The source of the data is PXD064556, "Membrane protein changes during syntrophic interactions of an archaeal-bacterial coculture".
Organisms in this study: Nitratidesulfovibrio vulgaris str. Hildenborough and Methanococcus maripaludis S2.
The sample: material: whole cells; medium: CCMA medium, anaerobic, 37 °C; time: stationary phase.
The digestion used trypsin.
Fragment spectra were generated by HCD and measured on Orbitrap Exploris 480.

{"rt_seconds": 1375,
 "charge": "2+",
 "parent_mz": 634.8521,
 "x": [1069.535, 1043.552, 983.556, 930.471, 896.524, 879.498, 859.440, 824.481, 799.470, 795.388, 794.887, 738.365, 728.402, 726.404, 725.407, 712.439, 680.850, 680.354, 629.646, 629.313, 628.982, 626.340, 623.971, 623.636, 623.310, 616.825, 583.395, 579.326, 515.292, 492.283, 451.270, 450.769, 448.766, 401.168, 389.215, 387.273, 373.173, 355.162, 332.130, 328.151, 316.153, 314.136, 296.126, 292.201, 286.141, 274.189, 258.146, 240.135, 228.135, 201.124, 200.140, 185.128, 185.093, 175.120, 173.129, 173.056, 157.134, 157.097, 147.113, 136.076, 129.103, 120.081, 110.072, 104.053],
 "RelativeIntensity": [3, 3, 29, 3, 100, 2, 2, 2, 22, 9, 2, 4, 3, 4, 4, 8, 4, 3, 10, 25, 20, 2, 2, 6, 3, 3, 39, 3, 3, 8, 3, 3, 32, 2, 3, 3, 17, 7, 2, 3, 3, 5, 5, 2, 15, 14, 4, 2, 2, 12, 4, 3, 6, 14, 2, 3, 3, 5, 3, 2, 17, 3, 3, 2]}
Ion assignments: 157.097 int SP-CO, 173.056 b2, 173.129 int IS-CO, 175.120 y1, 185.093 int SP, 201.124 int IS, 258.146 a3, 274.189 y2, 286.141 b3, 296.126 int PSE-H2O, 314.136 int PSE, 316.153 int DIS, 355.162 b4-H2O, 373.173 b4, 387.273 y3, 401.168 int SPSE, 448.766 y8(2+), 492.283 y9(2+), 583.395 y5, 626.340 parent-NH3(2+), 712.439 y6, 799.470 y7, 879.498 y8-NH3, 896.524 y8, 983.556 y9
Interpretation: GDISPSEPVLVR (99%)
PTMs: none
Molecular formula: C55H93N15O19
Theoretical neutral mass: 1267.6772 Da
Mass error: +9.8 ppm
Share of listed intensity explained: 66%
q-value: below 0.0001
From protein: Riboflavin biosynthesis protein RibBA (ribAB, Q72CT4)
Location: 242-253
Protein's organism: Nitratidesulfovibrio vulgaris
Stretches of unproven order: G1-D2, P8-V9